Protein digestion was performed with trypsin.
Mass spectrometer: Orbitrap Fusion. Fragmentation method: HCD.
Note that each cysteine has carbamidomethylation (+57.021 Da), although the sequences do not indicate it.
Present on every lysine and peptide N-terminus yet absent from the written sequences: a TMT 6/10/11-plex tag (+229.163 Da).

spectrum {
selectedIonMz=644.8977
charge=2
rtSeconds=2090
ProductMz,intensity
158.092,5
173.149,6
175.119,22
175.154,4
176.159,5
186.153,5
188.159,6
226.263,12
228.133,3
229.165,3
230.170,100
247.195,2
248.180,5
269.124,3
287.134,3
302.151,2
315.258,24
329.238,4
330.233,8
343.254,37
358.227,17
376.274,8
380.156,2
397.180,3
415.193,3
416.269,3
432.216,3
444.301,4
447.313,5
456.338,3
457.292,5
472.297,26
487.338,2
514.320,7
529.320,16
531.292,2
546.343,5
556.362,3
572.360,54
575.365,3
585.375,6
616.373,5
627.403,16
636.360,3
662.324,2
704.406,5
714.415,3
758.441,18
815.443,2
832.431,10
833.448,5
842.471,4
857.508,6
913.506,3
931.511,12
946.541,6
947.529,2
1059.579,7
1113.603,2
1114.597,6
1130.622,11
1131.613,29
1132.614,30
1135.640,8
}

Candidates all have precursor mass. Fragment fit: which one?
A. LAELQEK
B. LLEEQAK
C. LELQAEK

B

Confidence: probable, 90%
Also possible: LIEEQAK [outside chance, 5%]
Fragment matches for the leading candidate: y1 at 376.27, y2 at 447.31, y3 at 575.37, y4 at 704.41, y5 at 833.45, y6 at 946.54, b1 at 343.25, b2 at 456.34, b3 at 585.38, b4 at 714.42, b5 at 842.47, b6 at 913.51, y5-H2O at 815.44, a1 at 315.26, tag ion at 230.17